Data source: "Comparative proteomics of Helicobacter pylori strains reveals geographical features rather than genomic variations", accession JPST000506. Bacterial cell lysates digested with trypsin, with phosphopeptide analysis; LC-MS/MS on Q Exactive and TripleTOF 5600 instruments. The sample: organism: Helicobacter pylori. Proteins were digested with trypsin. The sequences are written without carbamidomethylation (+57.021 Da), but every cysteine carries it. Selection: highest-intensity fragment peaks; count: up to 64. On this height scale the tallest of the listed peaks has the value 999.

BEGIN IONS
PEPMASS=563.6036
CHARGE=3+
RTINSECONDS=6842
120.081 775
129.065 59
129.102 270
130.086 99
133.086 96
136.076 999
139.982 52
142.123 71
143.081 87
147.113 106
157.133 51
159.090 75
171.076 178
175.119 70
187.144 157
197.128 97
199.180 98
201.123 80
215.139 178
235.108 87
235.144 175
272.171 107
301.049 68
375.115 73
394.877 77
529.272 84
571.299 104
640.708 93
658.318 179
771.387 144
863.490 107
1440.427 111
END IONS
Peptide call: EGVCMVLEIEEQPR
Probability: 0.90
Close rivals: none in contention
Elemental formula: C70H117N19O25S2; Backbone bonds with an ion: 4 of 13; Observed mass: 1687.789 Da; Residues whose order the peaks leave open: E1-I9, E11-Q12
Ion assignments:
175.119,y1 +R
272.171,y2 +P
529.272,y4 +EQ
658.318,y5 +E